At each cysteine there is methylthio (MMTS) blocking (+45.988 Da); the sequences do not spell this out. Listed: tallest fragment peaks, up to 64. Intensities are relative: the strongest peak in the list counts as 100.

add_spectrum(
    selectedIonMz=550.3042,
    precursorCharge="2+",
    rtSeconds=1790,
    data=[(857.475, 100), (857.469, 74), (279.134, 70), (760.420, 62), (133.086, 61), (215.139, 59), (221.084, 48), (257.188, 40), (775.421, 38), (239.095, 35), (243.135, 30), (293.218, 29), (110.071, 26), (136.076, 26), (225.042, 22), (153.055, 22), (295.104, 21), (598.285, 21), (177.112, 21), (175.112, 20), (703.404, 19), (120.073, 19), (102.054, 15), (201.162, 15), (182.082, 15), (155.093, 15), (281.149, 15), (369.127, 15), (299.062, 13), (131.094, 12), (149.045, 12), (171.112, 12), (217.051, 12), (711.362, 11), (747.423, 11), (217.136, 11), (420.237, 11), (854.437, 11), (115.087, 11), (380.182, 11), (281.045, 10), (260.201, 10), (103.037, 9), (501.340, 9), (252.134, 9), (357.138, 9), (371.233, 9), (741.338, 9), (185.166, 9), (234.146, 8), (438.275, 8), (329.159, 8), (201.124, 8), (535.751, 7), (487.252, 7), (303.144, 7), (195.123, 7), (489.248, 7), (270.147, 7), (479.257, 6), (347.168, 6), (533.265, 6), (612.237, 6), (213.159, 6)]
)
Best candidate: IEPGSDLQIK, confident
PTMs: none
Chemical formula: C48H82N12O17
Calculated monoisotopic mass: 1098.5921 Da
Precursor mass error: +1.6 ppm
Share of listed intensity explained: 28%
Cleavages seen: 5 of 9
Annotation: y2 = 260.201; y4 = 501.340; y6 = 703.404; y7 = 760.420; y8 = 857.475; b2 = 243.135; y3-NH3 = 371.233; y8-H2O++ = 420.237; a2 = 215.139; int PGSD = 357.138; int PGSDLQ = 598.285; imm E = 102.054

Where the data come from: Material from Arabidopsis thaliana was analysed. Recorded for this sample: extract: anti-GFP immunoprecipitation. The protein sample was treated with trypsin for digestion. The instrument was Orbitrap Exploris 480.